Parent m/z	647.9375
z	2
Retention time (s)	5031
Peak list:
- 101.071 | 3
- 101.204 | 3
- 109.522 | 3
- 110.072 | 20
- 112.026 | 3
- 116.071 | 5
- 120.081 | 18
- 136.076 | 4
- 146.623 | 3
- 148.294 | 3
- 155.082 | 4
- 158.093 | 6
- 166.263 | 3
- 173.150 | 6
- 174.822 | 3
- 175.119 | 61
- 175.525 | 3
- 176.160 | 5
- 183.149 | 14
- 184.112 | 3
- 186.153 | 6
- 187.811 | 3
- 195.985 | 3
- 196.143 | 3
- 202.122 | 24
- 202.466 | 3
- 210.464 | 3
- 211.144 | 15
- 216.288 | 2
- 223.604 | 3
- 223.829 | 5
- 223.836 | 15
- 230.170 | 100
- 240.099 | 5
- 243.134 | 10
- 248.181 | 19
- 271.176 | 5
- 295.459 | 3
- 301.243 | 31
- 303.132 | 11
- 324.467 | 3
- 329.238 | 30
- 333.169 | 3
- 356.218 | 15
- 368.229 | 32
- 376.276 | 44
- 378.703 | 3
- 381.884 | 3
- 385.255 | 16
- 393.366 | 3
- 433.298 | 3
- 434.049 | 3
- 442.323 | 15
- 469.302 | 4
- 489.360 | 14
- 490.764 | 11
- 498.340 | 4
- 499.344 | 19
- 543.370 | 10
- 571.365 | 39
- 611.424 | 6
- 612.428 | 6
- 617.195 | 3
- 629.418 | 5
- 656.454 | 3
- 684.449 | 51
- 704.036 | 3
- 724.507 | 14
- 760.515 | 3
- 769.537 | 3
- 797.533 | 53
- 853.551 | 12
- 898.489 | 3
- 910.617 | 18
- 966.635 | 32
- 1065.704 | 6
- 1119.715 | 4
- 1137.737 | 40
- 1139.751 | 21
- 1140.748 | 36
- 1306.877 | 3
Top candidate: [TMT6plex]-VLELLLPIR - secure
Elemental formula: C59[13C]4H112N13[15N]O14
Error: +1.3 ppm
Backbone bonds with an ion: 7 of 8
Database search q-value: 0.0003
From protein: Tetratricopeptide repeat protein 38 (Ttc38, A3KMP2)
Residues: 390-398
Protein's organism: Mus musculus
Order taken from the database: P7-I8
Peak assignments: 175.12 -> y1 | 385.26 -> y3 | 498.34 -> y4 | 611.42 -> y5 | 724.51 -> y6 | 853.55 -> y7 | 966.64 -> y8 | 329.24 -> b1 | 442.32 -> b2 | 571.37 -> b3 | 684.45 -> b4 | 797.53 -> b5 | 910.62 -> b6 | 158.09 -> y1-NH3 | 271.18 -> y2-NH3 | 368.23 -> y3-NH3 | 301.24 -> a1 | 543.37 -> a3 | 656.45 -> a4 | 769.54 -> a5 | 183.15 -> LP-CO internal | 211.14 -> LP internal | 243.13 -> LE internal | 356.22 -> LEL internal | 469.30 -> LELL internal | 230.17 -> intact tag

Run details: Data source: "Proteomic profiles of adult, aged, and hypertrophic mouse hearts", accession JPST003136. Species: Mus musculus. Conditions of this sample: strain: C57BL/6J; material: heart left ventricle. The enzyme used for digestion was trypsin. Acquired on Q Exactive with HCD.